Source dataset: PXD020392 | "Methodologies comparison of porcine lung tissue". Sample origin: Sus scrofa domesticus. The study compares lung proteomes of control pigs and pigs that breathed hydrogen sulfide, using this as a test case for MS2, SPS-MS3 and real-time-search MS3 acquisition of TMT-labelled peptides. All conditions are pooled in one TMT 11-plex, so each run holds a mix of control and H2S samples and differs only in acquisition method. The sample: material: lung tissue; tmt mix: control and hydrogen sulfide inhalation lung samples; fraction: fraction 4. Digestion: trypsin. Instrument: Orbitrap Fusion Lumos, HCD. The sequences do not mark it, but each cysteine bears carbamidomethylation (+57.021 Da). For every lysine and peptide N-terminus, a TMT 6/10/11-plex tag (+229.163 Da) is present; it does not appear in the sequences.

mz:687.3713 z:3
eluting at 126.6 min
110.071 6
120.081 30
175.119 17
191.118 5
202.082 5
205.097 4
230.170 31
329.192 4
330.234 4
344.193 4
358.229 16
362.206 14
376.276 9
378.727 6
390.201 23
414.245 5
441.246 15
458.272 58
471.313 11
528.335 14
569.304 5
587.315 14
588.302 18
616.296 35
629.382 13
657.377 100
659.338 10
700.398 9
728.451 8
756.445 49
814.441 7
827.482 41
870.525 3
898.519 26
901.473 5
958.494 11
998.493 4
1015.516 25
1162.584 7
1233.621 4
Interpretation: QLGEVAAFGGSNIEPSVR
Assignment confidence: 0.99
Mods: only the fixed ones | Monoisotopic mass: 2059.0901 Da | Matched intensity: 80% | Bonds covered: 15 of 17 | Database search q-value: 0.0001 | Observed mass: 2059.092 Da
Explained peaks:
110.071 6 = ?
120.081 30 = imm(F)
175.119 17 = y1
191.118 5 = ?
202.082 5 = internal SN
205.097 4 = internal FG
230.170 31 = whole tag
329.192 4 = ?
330.234 4 = a1
344.193 4 = y3-NH3
358.229 16 = b1
362.206 14 = ?
376.276 9 = ?
378.727 6 = ?
390.201 23 = ?
414.245 5 = ?
441.246 15 = y4-NH3
458.272 58 = y4
471.313 11 = b2
528.335 14 = b3
569.304 5 = y5-H2O
587.315 14 = y5
588.302 18 = ?
616.296 35 = ?
629.382 13 = a4
657.377 100 = b4
659.338 10 = ?
700.398 9 = y6
728.451 8 = a5
756.445 49 = b5
814.441 7 = y7
827.482 41 = b6
870.525 3 = a7
898.519 26 = b7
901.473 5 = y8
958.494 11 = y9
998.493 4 = y10-NH3
1015.516 25 = y10
1162.584 7 = y11
1233.621 4 = y12